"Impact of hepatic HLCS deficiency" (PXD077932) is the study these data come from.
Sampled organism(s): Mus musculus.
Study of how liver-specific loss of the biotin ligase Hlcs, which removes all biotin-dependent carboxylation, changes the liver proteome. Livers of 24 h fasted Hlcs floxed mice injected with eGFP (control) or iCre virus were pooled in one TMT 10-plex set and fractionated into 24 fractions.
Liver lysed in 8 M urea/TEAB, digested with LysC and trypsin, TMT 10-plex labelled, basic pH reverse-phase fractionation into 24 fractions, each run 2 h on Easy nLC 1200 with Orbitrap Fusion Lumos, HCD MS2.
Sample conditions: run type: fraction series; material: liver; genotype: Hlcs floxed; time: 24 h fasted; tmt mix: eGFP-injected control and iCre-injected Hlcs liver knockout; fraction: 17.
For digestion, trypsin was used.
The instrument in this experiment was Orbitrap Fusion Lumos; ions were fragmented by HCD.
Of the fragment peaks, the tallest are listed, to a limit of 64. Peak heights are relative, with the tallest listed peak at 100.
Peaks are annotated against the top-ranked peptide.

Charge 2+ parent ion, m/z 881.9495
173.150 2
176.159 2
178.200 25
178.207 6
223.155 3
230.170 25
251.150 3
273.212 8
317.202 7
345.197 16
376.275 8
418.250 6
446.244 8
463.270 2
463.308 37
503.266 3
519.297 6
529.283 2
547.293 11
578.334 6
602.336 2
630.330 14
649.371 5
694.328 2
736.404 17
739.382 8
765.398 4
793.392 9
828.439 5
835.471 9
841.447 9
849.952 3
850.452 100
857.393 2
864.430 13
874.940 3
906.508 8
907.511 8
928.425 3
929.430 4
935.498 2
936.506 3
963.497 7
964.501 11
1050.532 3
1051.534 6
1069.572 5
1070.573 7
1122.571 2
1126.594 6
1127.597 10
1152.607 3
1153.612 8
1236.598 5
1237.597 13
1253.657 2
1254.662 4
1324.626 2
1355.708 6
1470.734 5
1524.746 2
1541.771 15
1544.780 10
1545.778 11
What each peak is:
463.308 → y2
230.170 → whole tag
736.404 → y5
345.197 → b1
630.330 → b4-CH4SO
864.430 → b6-CH4SO
547.293 → b3
793.392 → b5-CH4SO
835.471 → y6
376.275 → y1
446.244 → b2
907.511 → y7 M+1
906.508 → y7
963.497 → b7-CH4SO
317.202 → a1
519.297 → a3
418.250 → a2
578.334 → y3
649.371 → y4
1236.598 → b10-CH4SO
1069.572 → y8
1152.607 → y9-CH4SO
928.425 → b6
1050.532 → b8-CH4SO
849.952 → precursor-CH4SO 2+
529.283 → b3-H2O
857.393 → b5
1253.657 → y10-CH4SO
694.328 → b4
Peptide: (+229.16)-DTTM(+15.99)YAVSADSK(+229.16) (very strong)
PTMs: a TMT 6/10/11-plex tag on the N-terminus, oxidation on M4 and a TMT 6/10/11-plex tag on K12; Intensity explained: 45%; Cleavages seen: 11 of 11; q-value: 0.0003; Protein: Mitochondrial-processing peptidase subunit alpha (Pmpca, Q9DC61); Measured neutral mass: 1761.884 Da